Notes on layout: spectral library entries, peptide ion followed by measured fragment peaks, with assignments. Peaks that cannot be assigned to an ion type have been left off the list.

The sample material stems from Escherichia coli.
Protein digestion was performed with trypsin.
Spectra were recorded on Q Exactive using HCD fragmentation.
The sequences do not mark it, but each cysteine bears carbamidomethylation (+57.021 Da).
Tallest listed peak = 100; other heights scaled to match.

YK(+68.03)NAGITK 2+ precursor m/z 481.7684
129.103/14.56 <y(1)-18> | 130.087/7.54 <y(1)-17> | 136.076/100.00 <imm(Y)> | 147.113/13.71 <y(1)> | 186.087/7.51 <internal NA> | 230.150/2.12 <y(2)-18> | 243.109/14.44 <internal NAG> | 248.161/25.85 <y(2)> | 311.172/2.59 <internal K(+68.03)N> | 332.195/1.23 <a(2)>
343.166/1.73 <b(2)-17> | 356.193/3.19 <internal NAGI> | 360.193/10.00 <b(2)> | 361.243/1.77 <y(3)> | 418.266/8.63 <y(4)> | 439.230/2.69 <internal K(+68.03)NAG> | 489.303/7.29 <y(5)> | 586.318/4.94 <y(6)-17> | 602.294/1.61 <b(5)> | 603.345/33.89 <y(6)>
799.471/18.76 <y(7)>
Confidence: firm, 99%

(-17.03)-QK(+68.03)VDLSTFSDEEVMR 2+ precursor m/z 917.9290
101.071/2.82 <imm(Q)> | 102.055/1.35 <imm(E)> | 104.053/1.02 <imm(M)> | 120.081/7.95 <imm(F)> | 158.093/1.18 <y(1)-17> | 173.129/1.10 <internal LS-28> | 175.119/12.90 <y(1)> | 183.113/1.41 <internal LS-18> | 201.123/3.04 <internal LS> | 215.103/1.47 <internal VD>
229.118/1.59 <internal DL> | 280.166/5.72 <a(2)> | 289.133/1.51 <y(2)-17> | 298.142/1.55 <internal DLS-18> | 306.159/7.27 <y(2)> | 308.160/100.00 <b(2)> | 316.150/2.03 <internal DLS> | 328.188/1.10 <internal VDL> | 379.237/2.32 <a(3)> | 405.228/6.24 <y(3)>
407.229/24.99 <b(3)> | 411.225/1.01 <internal K(+68.03)VD> | 415.219/1.43 <internal VDLS> | 461.153/1.00 <internal SDEE> | 522.256/43.07 <b(4)> | 534.270/5.41 <y(4)> | 635.341/6.21 <b(5)> | 645.298/1.53 <y(5)-18> | 663.314/12.19 <y(5)> | 704.362/1.61 <b(6)-18>
778.339/5.24 <y(6)> | 865.371/20.00 <y(7)> | 1012.439/14.72 <y(8)> | 1095.480/1.18 <y(9)-18> | 1113.487/16.56 <y(9)> | 1182.511/2.93 <y(10)-18> | 1200.519/29.52 <y(10)> | 1313.609/4.74 <y(11)> | 1410.609/1.16 <y(12)-18> | 1428.634/8.25 <y(12)>
1527.706/2.10 <y(13)>
Confidence: firm, 99%

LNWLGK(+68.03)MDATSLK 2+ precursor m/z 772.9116
104.053/1.95 <imm(M)> | 129.102/21.44 <y(1)-18> | 130.087/8.79 <y(1)-17> | 143.118/3.65 <internal LG-28> | 147.113/16.13 <y(1)> | 159.092/100.00 <imm(W)> | 171.113/1.82 <internal LG> | 173.129/3.42 <internal SL-28> | 183.113/13.99 <internal SL-18> | 187.071/1.71 <internal DA>
200.140/9.87 <a(2)> | 201.123/1.82 <internal SL> | 211.108/13.87 <b(2)-17> | 228.134/76.98 <b(2)> | 254.150/11.49 <internal GK(+68.03)> | 260.198/9.16 <y(2)> | 272.176/21.54 <internal WL-28> | 273.134/11.35 <internal NW-28> | 300.171/5.55 <internal WL> | 301.129/8.48 <internal NW>
347.230/14.80 <y(3)> | 367.235/7.04 <internal LGK(+68.03)> | 385.189/1.84 <internal GK(+68.03)M> | 396.202/5.28 <b(3)-18> | 397.186/12.54 <b(3)-17> | 414.214/47.55 <b(3)> | 448.278/14.76 <y(4)> | 499.301/3.74 <a(4)> | 500.220/1.89 <internal GK(+68.03)MD> | 510.271/1.97 <b(4)-17>
519.315/17.61 <y(5)> | 527.296/3.31 <b(4)> | 634.341/14.13 <y(6)> | 765.381/22.38 <y(7)> | 961.503/9.73 <y(8)> | 1000.509/3.59 <y(9)-18> | 1018.525/80.24 <y(9)> | 1131.611/35.35 <y(10)> | 1317.692/9.52 <y(11)>
Confidence: firm, 99%